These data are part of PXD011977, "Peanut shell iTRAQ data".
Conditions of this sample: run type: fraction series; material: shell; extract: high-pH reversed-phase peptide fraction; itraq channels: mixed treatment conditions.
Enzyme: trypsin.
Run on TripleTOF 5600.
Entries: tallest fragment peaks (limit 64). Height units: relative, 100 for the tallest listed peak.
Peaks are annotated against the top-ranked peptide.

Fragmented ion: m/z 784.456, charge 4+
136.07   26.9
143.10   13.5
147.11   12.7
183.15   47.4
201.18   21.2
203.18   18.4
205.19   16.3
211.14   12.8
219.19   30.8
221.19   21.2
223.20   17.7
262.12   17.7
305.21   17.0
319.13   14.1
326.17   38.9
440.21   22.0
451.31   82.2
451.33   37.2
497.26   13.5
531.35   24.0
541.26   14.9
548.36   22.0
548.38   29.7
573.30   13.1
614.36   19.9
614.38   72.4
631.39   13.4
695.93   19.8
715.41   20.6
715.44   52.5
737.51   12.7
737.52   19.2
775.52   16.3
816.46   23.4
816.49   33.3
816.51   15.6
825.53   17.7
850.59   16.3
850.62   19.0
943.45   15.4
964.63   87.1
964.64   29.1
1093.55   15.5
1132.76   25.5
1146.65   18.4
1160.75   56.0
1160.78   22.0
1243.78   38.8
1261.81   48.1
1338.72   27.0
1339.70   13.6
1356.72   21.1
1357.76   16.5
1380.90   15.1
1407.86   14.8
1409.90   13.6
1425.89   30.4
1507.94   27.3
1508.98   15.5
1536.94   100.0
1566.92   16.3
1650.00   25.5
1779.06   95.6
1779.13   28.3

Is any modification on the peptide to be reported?
Yes; an iTRAQ 8-plex tag on the N-terminus, an iTRAQ 8-plex tag on K1 and an iTRAQ 8-plex tag on K19.

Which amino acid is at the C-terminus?
Lysine, written K.

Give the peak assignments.
int PID = 326.17; int PIDN = 440.21; b4++ = 531.35; int PIDNT = 541.26; int PVTFQ = 573.30; y2 = 614.38; b7-H2O++ = 695.93; b1 = 737.52; y4 = 816.49; b9-H2O++ = 816.51; b9++ = 825.53; b2 = 850.59; b3 = 964.64; a5 = 1132.76; b5 = 1160.75; b6-H2O = 1243.78; b6 = 1261.81; y9-H2O = 1338.72; y9-NH3 = 1339.70; y9 = 1356.72; b8 = 1536.94; b9 = 1650.00; b10 = 1779.06

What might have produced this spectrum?
1) [iTRAQ8plex]-K[iTRAQ8plex]INPVTFQLEPIDNTTTYK[iTRAQ8plex] - 0.99